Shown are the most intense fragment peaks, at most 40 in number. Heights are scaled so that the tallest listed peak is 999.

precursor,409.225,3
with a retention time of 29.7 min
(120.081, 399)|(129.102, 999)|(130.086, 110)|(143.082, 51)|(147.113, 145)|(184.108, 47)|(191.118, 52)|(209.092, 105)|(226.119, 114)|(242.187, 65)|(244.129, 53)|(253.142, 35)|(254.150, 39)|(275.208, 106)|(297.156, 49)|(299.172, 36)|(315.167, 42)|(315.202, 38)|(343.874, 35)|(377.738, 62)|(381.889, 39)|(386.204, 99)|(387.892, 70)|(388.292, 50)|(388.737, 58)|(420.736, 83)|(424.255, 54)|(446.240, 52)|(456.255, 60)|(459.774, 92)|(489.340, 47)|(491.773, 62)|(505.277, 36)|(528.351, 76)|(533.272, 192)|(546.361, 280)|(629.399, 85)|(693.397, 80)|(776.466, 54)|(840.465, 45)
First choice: DKAAFM[Oxidation]GTLKK
Estimated confidence: 0.99
Molecular formula: C54H92N14O16S; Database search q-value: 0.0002; Protein: 60S ribosomal protein L3 (LOC113506956, A0A7E5WYP5); Residues: 384-394; Organism: Trichoplusia ni; Residues whose order the peaks leave open: D1-K2
Ion assignments: 120.081 is imm(F), 129.102 is y1-H2O, 130.086 is y1-NH3, 143.082 is int(AA), 147.113 is y1, 226.119 is b2-H2O, 242.187 is int(LK), 244.129 is b2, 275.208 is y2, 297.156 is b3-H2O, 315.167 is b3, 386.204 is b4, 387.892 is precursor-CH4SO+++, 388.292 is y3, 388.737 is y7-CH4SO++, 420.736 is y7++, 424.255 is y8-CH4SO++, 456.255 is y8++, 459.774 is y9-CH4SO++, 489.340 is y4, 491.773 is y9++, 505.277 is a5, 528.351 is y5-H2O, 533.272 is b5, 546.361 is y5, 629.399 is y6-CH4SO, 693.397 is y6, 776.466 is y7-CH4SO, 840.465 is y7

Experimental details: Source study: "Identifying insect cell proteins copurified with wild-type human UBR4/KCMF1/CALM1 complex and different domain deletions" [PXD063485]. Taxonomy: Trichoplusia ni. Enzyme: Asp-N. Mass spectrometer Orbitrap Exploris 480, fragmentation HCD.